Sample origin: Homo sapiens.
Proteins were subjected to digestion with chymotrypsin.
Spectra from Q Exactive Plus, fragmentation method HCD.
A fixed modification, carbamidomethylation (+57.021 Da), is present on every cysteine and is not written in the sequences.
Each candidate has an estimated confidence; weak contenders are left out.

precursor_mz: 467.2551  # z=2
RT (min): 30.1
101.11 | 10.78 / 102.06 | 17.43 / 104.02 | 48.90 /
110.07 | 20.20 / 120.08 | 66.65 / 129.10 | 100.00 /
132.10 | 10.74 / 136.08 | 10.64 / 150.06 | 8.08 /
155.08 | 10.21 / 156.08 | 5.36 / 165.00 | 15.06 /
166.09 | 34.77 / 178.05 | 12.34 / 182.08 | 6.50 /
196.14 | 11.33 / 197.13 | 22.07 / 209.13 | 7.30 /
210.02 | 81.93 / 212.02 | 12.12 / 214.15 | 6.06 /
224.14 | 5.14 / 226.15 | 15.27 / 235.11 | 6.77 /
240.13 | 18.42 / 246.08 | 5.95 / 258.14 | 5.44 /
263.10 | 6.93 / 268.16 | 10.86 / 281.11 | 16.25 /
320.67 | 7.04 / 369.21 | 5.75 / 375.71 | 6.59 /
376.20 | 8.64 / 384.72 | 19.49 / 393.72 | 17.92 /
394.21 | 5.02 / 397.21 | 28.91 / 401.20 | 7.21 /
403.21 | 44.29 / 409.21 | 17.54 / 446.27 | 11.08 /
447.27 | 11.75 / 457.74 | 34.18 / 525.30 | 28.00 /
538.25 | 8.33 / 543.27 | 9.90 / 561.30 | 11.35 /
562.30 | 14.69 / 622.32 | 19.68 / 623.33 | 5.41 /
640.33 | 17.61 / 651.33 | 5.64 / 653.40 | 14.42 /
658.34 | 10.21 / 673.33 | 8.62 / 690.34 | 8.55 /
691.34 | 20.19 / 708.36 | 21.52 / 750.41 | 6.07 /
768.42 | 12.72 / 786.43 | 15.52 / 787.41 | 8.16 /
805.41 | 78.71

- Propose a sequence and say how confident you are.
  1) KPGLEKDF: very strong, 99%

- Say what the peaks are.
  805.41 -> y7, 120.08 -> immonium F, 403.21 -> y7²⁺, 166.09 -> y1, 397.21 -> PGLE internal, 525.30 -> b5, 708.36 -> y6, 384.72 -> b7²⁺, 240.13 -> EK-H2O internal, 640.33 -> PGLEKD internal, 409.21 -> y3, 102.06 -> immonium E, 281.11 -> y2, 226.15 -> b2, 653.40 -> b6, 768.42 -> b7, 268.16 -> PGL internal, 101.11 -> a1, 155.08 -> PG internal, 376.20 -> b7-NH3²⁺, 690.34 -> y6-H2O, 538.25 -> y4, 209.13 -> b2-NH3, 263.10 -> y2-H2O, 375.71 -> b7-H2O²⁺, 750.41 -> b7-H2O, 651.33 -> y5, 258.14 -> EK internal